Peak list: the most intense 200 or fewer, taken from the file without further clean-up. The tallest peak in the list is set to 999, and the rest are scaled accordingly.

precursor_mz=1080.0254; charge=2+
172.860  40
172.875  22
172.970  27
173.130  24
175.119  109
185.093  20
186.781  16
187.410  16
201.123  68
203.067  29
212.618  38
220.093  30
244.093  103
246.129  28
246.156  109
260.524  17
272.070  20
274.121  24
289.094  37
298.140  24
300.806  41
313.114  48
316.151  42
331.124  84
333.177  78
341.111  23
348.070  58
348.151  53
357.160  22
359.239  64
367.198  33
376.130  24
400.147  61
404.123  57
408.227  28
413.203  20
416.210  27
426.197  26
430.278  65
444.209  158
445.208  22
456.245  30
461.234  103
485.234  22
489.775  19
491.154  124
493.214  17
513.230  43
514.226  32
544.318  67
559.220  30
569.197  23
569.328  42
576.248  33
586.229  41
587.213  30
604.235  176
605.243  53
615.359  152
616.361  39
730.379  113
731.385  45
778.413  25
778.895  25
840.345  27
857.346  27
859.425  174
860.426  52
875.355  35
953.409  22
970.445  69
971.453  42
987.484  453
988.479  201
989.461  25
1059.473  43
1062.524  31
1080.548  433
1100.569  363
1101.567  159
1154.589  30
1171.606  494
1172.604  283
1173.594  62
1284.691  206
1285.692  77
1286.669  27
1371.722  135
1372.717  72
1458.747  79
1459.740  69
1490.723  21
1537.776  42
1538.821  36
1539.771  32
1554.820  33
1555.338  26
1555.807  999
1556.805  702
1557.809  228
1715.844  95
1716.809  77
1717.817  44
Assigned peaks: {"175.119": "y1 +R", "246.156": "y2 +A", "359.239": "y3 +L", "430.278": "y4 +A", "544.318": "y5 +N", "615.359": "y6 +A", "730.379": "y7 +N[Deamidated]", "859.425": "y8 +E", "987.484": "y9 +Q", "1100.569": "y10 +I", "1171.606": "y11 +A", "1284.691": "y12 +L", "1371.722": "y13 +S", "1458.747": "y14 +S", "1555.807": "y15 +P", "778.413": "y15^2", "1715.844": "y16 +C[Carbamidomethyl]", "201.123": "b2 +IS", "316.151": "b3 +D", "444.209": "b4 +Q", "604.235": "b5 +C[Carbamidomethyl]", "875.355": "b8 +PSS", "1059.473": "b10 +LA", "1154.589": "y11-NH3", "298.140": "b3-H2O", "426.197": "b4-H2O", "586.229": "b5-H2O", "587.213": "b5-NH3", "857.346": "b8-H2O", "173.130": "a2", "416.210": "a4", "576.248": "a5", "185.093": "PS internal", "203.067": "SD internal", "244.093": "DQ internal", "289.094": "QC[Carbamidomethyl] internal", "313.114": "SDQ-H2O internal", "331.124": "SDQ internal", "404.123": "DQC[Carbamidomethyl] internal", "456.245": "PSSLA internal", "491.154": "SDQC[Carbamidomethyl] internal", "569.328": "PSSLAI internal", "605.243": "b5 isotope", "616.361": "y6 isotope", "731.385": "y7 isotope", "860.426": "y8 isotope", "988.479": "y9 isotope", "1101.567": "y10 isotope", "1172.604": "y11 isotope", "1285.692": "y12 isotope", "1372.717": "y13 isotope", "1459.740": "y14 isotope", "1556.805": "y15 isotope", "1557.809": "y15 2nd isotope"}
Proposed peptide: ISDQC[Carbamidomethyl]PSSLAIQEN[Deamidated]ANALAR
Conf.: 99%
Not ruled out: none in contention
Modified residues: carbamidomethylation on C5 and deamidation on N14 | Precursor error: +1.8 ppm | Intensity explained: 77% | Backbone bonds with an ion: 18 of 19 | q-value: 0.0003 | Protein's organism: Rattus norvegicus | Measured neutral mass: 2158.036 Da | Stretches of unproven order: I1-S2

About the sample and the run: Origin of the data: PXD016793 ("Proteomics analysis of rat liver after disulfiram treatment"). Organism of origin: Rattus norvegicus. The sample: strain: Sprague-Dawley; material: liver; treatment: none (standard diet alone); dose: 0 mg/kg body weight; medium: standard diet; time: 12 weeks. Digestion protease: trypsin. These are HCD spectra acquired on Q Exactive.